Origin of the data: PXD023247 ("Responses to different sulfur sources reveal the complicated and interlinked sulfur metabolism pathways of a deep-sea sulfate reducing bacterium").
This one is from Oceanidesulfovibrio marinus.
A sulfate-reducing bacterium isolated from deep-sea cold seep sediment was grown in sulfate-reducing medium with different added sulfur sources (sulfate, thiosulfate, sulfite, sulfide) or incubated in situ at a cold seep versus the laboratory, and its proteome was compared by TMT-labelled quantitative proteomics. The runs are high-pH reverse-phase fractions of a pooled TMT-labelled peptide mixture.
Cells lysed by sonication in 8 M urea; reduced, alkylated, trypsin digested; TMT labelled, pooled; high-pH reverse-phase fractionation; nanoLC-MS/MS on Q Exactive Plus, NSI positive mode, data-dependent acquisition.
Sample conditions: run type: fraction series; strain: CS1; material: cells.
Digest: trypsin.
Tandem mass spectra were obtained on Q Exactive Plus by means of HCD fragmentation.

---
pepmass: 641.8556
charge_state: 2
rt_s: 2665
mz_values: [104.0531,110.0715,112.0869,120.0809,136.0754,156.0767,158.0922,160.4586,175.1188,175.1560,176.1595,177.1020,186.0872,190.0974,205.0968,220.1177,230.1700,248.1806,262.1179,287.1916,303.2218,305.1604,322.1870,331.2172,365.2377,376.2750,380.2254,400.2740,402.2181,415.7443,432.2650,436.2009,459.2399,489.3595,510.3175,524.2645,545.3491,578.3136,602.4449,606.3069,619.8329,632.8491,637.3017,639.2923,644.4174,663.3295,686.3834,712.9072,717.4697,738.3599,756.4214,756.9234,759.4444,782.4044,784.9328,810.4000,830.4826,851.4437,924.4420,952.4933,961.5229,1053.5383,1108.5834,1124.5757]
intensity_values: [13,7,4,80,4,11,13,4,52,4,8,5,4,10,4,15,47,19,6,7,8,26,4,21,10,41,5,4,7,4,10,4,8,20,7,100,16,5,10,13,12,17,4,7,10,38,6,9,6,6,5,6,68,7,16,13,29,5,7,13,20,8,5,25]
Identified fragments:
175.1188,y1 +R
322.1870,y2 +F
524.2645,y4 +AM
639.2923,y5 +D
738.3599,y6 +V
851.4437,y7 +L
952.4933,y8 +T
331.2172,b1 +[TMT6plex]-T
432.2650,b2 +T
545.3491,b3 +L
644.4174,b4 +V
759.4444,b5 +D
830.4826,b6 +A
961.5229,b7 +M
1108.5834,b8 +F
158.0922,y1-NH3
305.1604,y2-NH3
436.2009,y3-NH3
303.2218,a1
632.8491,parent-H2O++
104.0531,imm M
112.0869,imm R-NH3
120.0809,imm F
230.1700,whole tag
Best candidate: [TMT6plex]-TTLVDAMFR
Match probability: 99%
Elemental formula: C54[13C]4H96N13[15N]O16S
Calculated monoisotopic mass: 1281.6954 Da
Neutral mass: 1281.697 Da
Residues whose order the peaks leave open: none